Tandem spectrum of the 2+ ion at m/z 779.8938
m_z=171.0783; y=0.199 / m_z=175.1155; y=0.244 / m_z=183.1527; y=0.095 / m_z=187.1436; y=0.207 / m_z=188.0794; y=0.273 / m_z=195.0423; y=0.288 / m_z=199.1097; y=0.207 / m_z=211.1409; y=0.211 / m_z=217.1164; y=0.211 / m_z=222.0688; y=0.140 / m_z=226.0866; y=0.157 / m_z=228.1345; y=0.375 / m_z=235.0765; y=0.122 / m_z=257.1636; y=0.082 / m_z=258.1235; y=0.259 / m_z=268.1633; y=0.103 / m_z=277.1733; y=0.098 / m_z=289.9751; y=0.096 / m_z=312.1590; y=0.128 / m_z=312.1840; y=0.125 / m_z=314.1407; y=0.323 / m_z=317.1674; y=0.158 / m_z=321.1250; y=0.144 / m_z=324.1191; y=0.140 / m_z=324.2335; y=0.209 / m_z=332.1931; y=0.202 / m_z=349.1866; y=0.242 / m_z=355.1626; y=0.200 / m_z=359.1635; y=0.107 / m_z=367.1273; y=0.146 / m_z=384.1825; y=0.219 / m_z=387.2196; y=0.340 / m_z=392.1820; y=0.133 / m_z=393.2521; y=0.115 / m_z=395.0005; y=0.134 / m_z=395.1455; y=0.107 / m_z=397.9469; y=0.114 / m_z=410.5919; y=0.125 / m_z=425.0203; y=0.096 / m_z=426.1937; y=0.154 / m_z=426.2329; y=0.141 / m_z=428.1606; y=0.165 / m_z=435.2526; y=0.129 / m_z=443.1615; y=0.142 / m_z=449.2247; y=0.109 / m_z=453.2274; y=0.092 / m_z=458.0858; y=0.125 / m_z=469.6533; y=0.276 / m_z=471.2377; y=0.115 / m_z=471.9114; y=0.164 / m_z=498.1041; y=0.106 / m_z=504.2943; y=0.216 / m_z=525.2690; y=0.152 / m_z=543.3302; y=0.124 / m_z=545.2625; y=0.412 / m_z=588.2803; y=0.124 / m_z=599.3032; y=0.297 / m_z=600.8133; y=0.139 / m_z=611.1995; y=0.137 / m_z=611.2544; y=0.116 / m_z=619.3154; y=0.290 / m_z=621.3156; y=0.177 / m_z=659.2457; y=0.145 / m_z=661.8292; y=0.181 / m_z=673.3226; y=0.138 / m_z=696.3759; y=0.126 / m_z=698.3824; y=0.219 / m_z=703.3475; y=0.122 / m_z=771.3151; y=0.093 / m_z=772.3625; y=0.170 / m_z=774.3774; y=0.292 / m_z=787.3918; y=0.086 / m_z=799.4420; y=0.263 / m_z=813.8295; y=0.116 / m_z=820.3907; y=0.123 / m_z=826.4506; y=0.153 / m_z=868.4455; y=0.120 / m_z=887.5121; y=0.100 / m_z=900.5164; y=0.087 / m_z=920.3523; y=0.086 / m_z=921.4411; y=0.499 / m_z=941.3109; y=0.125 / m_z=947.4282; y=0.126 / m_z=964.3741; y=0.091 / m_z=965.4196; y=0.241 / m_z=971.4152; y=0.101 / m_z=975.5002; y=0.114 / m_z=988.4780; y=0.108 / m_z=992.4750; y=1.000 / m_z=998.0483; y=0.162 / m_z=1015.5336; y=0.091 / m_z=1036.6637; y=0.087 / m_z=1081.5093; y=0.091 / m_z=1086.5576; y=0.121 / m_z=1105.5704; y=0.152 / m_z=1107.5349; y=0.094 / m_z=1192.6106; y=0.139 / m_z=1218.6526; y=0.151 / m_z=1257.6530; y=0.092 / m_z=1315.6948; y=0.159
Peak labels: 175.12 y1; 226.09 b2-18; 324.12 b3-17; 332.19 internal-LAF; 384.18 y3-17; 545.26 y5; 600.81 y11-18^2+; 621.32 b6-17; 673.32 y6; 774.38 y7; 868.45 b8-18; 921.44 y8; 992.48 y9; 1105.57 y10; 1218.65 y11; 1315.69 y12
Likeliest peptide: NEPILAFTQGSPER
Confidence: 99%
Alternatives: -
Formula: C68H107N19O23; Theoretical neutral mass: 1557.7787 Da; Precursor error: -3.6 ppm; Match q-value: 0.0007; Neutral mass: 1557.773 Da

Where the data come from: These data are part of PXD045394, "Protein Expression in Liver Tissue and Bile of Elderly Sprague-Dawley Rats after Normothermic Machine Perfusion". The sample was taken from Rattus norvegicus. The digesting enzyme was trypsin. Instrument of acquisition: impact II.